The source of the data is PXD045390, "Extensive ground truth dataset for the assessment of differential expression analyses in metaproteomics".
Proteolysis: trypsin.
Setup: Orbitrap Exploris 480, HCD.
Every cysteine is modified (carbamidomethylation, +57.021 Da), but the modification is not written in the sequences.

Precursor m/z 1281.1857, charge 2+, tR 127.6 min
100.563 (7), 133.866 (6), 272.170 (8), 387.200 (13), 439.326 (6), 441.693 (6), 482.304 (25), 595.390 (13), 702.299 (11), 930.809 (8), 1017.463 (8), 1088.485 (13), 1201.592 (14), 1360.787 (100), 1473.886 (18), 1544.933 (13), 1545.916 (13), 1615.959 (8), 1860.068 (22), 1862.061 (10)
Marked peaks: 272.170 (y2), 482.304 (y4), 595.390 (y5), 1360.787 (y12), 1473.886 (y13), 1544.933 (y14), 1615.959 (y15), 1860.068 (y17), 702.299 (b7), 1017.463 (b10), 1088.485 (b11), 1201.592 (b12), 387.200 (int. PFAA)
Candidate peptides:
  VTDAAEDPFAAIPEANQLLLPLPR [strong]
Formula: C116H185N29O36 | Error: +1.2 ppm | Explained intensity: 83% | Bond coverage: 8 of 23 | Measured neutral mass: 2560.357 Da | Residues whose order the peaks leave open: V1-D7, P8-F9, P13-L19, P21-L22, P23-R24